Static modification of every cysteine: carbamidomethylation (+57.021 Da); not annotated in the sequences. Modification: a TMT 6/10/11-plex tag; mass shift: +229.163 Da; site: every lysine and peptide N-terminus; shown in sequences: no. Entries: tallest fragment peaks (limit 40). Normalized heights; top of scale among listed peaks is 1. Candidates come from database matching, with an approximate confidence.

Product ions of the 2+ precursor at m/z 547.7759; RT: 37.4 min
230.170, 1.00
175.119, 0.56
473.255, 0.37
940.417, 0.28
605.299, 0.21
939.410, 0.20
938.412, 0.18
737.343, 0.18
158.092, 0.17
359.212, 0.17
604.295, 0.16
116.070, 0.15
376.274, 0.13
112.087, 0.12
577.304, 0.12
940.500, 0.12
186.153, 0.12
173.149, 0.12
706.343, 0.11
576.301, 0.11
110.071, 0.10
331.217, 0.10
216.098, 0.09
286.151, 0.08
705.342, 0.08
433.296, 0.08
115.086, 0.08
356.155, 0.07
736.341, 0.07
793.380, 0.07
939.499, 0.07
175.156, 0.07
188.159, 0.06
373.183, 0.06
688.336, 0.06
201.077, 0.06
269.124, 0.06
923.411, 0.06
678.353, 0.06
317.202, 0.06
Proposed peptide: ENMTSQR
Confidence: 99%
Modifications: only the fixed ones | Calculated monoisotopic mass: 1093.5389 Da | Precursor mass error: -1.5 ppm | Protein's organism: Homo sapiens | Observed mass: 1093.537 Da
Annotation: 175.12 is y1 | 736.34 is y6 | 359.21 is b1 | 473.26 is b2 | 604.30 is b3 | 705.34 is b4 | 158.09 is y1-NH3 | 286.15 is y2-NH3 | 373.18 is y3-NH3 | 331.22 is a1 | 576.30 is a3 | 112.09 is imm. R-NH3 | 230.17 is whole tag

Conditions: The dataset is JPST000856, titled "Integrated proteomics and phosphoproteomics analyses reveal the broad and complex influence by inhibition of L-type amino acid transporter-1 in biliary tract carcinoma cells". Sample species: Homo sapiens. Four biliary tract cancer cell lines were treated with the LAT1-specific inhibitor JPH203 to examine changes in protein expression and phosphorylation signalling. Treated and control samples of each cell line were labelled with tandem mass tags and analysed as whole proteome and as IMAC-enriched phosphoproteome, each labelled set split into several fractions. The sample: strain: KKU-055; material: biliary tract cancer cells; extract: whole proteome. Digestion protease: trypsin. The peptides were measured on Q Exactive.